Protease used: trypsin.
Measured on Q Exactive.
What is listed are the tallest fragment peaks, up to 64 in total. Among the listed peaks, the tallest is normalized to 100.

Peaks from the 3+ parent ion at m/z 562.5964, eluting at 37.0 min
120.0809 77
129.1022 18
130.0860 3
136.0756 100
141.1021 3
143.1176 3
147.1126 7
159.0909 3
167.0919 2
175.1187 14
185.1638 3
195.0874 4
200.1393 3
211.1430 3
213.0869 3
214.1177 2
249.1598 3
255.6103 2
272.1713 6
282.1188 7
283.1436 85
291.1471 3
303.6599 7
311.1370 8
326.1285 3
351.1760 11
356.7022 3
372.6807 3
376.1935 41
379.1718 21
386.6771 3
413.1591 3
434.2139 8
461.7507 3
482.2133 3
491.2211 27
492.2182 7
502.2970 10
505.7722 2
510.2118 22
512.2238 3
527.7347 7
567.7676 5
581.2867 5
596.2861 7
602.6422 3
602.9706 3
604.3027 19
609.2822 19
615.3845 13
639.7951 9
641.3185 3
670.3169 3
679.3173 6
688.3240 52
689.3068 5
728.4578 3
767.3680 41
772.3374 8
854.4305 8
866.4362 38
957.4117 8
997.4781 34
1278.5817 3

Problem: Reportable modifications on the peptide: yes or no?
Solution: No reportable modification.

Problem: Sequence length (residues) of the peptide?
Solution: 15 residues in total.

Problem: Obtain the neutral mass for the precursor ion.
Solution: The neutral mass is 1684.767 Da, from (m/z − 1.00728) × 3.

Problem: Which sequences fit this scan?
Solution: FYPSGHMVYLDGGSR, probability 0.99

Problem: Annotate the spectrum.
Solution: immonium F = 120.0809, immonium Y = 136.0756, internal-GH-CO = 167.0919, y(1) = 175.1187, internal-GH = 195.0874, internal-SGH = 282.1188, a(2) = 283.1436, b(2) = 311.1370, internal-GHM = 326.1285, y(4) = 376.1935, internal-PSGH = 379.1718, internal-SGHM = 413.1591, y(5) = 491.2211, internal-PSGHM = 510.2118, y(10)²⁺ = 567.7676, y(11)²⁺ = 596.2861, y(6) = 604.3027, internal-PSGHMV = 609.2822, y(12)²⁺ = 639.7951, y(13)-H2O²⁺ = 679.3173, y(13)²⁺ = 688.3240, b(6) = 689.3068, y(7) = 767.3680, y(8) = 866.4362, y(9) = 997.4781, y(12) = 1278.5817

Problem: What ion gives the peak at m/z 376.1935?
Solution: Assignment for m/z 376.1935: y(4), i.e. the last 4 residues (GGSR), charge 1+.

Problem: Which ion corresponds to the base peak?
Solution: m/z: 136.0756 | Ion: immonium Y | Description: the immonium ion of tyrosine

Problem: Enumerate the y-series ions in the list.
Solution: y1, y4, y5, y6, y7, y8, y9, y10, y11, y12 and y13.

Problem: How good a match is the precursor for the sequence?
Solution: The expected m/z is 562.5962, making the error +0.4 ppm.